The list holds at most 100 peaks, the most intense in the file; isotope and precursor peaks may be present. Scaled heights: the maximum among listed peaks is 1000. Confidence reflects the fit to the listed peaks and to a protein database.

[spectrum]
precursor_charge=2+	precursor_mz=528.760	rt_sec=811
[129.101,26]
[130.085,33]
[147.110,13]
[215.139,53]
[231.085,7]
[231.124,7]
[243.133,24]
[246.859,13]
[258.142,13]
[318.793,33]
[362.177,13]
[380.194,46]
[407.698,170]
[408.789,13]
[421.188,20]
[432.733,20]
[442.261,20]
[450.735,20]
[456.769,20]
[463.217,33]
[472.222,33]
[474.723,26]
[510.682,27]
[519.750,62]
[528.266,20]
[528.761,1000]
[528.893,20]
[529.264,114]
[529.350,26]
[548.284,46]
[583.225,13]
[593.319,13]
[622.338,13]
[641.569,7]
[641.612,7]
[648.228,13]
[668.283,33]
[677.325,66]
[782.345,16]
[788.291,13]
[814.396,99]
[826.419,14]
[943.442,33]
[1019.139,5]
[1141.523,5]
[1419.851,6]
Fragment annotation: 147.110 [y(1) +K] | 548.284 [y(4) +LC(cam)Q] | 677.325 [y(5) +E] | 814.396 [y(6) +H] | 407.698 [y(6)++] | 943.442 [y(7) +E] | 472.222 [y(7)++] | 243.133 [b(2) +IE] | 380.194 [b(3) +H] | 782.345 [b(6) +ELC(cam)] | 129.101 [y(1)-H2O] | 130.085 [y(1)-NH3] | 258.142 [y(2)-NH3] | 463.217 [y(7)-H2O++] | 362.177 [b(3)-H2O] | 215.139 [a(2)] | 519.750 [parent-H2O++] | 528.761 [parent++] | 529.264 [parent++ isotope]
Sequence: IEHELC(cam)QK
Confidence: 0.99
Mods: carbamidomethylation on C6
Formula: C44H73N13O15S
Share of listed intensity explained: 81%
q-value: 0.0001
Measured neutral mass: 1055.505 Da
Residues whose order the peaks leave open: L5-C6

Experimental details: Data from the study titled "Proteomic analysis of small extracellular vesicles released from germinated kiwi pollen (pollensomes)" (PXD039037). In terms of species, the sample is from Actinidia chinensis. Extracellular vesicles (pollensomes) were isolated from the medium of kiwi pollen germinated in vitro and profiled by proteomics. The aim was to characterise the vesicle proteome and its markers such as ALIX homolog. Sample details: material: extracellular vesicles from pollen; treatment: germinated pollen; medium: germination medium (10% sucrose, boric acid, calcium nitrate). Proteins were proteolysed with trypsin. Analysis was carried out on TripleTOF 6600.